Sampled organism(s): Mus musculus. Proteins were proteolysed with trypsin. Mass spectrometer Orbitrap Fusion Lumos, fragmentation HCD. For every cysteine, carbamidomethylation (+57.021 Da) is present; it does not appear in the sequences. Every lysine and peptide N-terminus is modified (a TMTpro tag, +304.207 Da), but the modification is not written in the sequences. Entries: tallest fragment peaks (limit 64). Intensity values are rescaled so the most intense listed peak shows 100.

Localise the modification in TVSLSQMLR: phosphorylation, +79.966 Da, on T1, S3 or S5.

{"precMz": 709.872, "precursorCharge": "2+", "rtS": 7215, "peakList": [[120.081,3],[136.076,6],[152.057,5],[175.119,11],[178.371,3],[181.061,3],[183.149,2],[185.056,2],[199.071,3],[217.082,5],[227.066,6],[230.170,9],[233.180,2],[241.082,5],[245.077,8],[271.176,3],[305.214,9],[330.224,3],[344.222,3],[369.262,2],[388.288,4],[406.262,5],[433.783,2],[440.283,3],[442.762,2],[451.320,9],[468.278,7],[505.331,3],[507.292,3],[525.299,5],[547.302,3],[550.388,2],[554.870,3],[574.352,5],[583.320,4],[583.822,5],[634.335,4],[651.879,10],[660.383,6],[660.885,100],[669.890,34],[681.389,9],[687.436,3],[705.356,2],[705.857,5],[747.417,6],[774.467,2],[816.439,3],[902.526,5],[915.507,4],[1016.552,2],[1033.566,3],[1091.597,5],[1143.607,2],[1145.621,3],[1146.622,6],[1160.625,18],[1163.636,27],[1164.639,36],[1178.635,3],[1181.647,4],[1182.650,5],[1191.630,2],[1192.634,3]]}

S3 is the site: TVS[Phospho]LSQMLR. The observation of b1 at 406.262 and b2 at 505.331 is consistent with S3 and inconsistent with T1. With the modification on S3 there is a fit to y5 at 634.335 and y6 at 747.417; with it on S5 there is not.

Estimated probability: 99%
Annotated peaks: 175.12 -> y1; 547.30 -> y4; 634.34 -> y5; 747.42 -> y6; 406.26 -> b1; 505.33 -> b2; 271.18 -> y2-NH3; 816.44 -> y7-H3PO4; 915.51 -> y8-H3PO4; 574.35 -> b3-H3PO4; 687.44 -> b4-H3PO4; 774.47 -> b5-H3PO4; 902.53 -> b6-H3PO4; 1033.57 -> b7-H3PO4; 660.89 -> precursor-H3PO4++; 305.21 -> tag ion